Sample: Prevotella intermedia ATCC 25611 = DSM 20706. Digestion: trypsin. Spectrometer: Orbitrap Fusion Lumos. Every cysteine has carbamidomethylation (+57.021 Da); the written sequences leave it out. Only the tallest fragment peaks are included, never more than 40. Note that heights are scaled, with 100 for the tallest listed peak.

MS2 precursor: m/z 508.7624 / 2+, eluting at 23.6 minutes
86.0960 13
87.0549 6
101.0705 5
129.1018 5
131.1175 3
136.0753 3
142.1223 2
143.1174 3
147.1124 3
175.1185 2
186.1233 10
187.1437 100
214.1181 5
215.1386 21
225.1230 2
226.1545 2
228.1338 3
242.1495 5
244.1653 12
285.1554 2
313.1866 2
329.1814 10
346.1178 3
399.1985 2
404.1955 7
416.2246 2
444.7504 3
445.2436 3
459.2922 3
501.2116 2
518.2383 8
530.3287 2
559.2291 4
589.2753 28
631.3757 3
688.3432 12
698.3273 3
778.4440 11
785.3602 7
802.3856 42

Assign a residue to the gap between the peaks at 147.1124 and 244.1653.
The gap amounts to 97.0529; the matching residue is proline (P) at residue mass 97.0528.

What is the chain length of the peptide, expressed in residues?
It has 9 residues.

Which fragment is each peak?
147.1124  y1 +K
244.1653  y2 +P
404.1955  y3 +C
518.2383  y4 +N
589.2753  y5 +A
688.3432  y6 +V
802.3856  y7 +N
215.1386  b2 +TL
329.1814  b3 +N
129.1018  y1-H2O
226.1545  y2-H2O
501.2116  y4-NH3
785.3602  y7-NH3
187.1437  a2
186.1233  internal-NV-CO
214.1181  internal-NV
228.1338  internal-LN
285.1554  internal-NVA
346.1178  internal-ANC
399.1985  internal-NVAN
86.0960  imm L/I
87.0549  imm N

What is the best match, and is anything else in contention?
TLNVANCPK
Reliability: near certain

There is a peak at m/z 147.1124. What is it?
mz=147.1124; ion=y1; description=the last residue (K), charge 1+